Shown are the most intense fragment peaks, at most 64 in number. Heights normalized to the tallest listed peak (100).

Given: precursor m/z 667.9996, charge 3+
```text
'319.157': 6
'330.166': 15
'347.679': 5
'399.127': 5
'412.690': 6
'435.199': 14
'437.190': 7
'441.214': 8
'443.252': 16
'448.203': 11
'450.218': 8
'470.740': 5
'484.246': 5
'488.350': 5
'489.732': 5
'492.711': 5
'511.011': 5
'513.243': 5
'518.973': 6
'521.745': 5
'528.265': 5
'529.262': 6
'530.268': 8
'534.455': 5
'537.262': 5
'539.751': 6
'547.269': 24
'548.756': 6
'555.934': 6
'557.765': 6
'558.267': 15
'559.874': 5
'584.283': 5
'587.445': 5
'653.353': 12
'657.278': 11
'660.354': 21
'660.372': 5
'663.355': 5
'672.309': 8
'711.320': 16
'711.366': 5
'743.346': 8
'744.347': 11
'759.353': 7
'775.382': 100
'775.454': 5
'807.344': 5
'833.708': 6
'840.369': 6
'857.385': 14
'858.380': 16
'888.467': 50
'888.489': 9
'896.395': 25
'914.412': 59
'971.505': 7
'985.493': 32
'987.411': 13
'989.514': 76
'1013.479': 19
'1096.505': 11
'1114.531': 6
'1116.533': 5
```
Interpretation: SGIYHGGANGVTLDLVEGDK
Confidence: 99%
Mods: none
Molecular formula: C86H136N24O31
Calculated monoisotopic mass: 2000.9803 Da
Precursor error: -1.7 ppm
Intensity explained: 63%
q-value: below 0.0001
Protein match: Cerebellin-2-like (LOC115175087, A0A674AK44)
Position in protein: 179-198
Precursor neutral mass: 2000.977 Da
Order taken from the database: S1-H5, G18-K20
Fragment matches: 319.157 y3 | 330.166 int. TLD | 443.252 int. TLDL | 448.203 y4 | 529.262 y5-18 | 530.268 a5 | 547.269 y5 | 548.756 b12-18^2+ | 557.765 b12^2+ | 558.267 b5 | 660.354 y6 | 672.309 b7 | 743.346 b8 | 775.382 y7 | 840.369 b9-17 | 857.385 b9 | 888.467 y8 | 896.395 b10-18 | 914.412 b10 | 971.505 y9-18 | 989.514 y9 | 1013.479 b11 | 1096.505 b12-18 | 1114.531 b12

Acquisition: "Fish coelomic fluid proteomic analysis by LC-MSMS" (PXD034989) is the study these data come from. The protein sample was treated with trypsin for digestion. Source instrument: timsTOF Pro.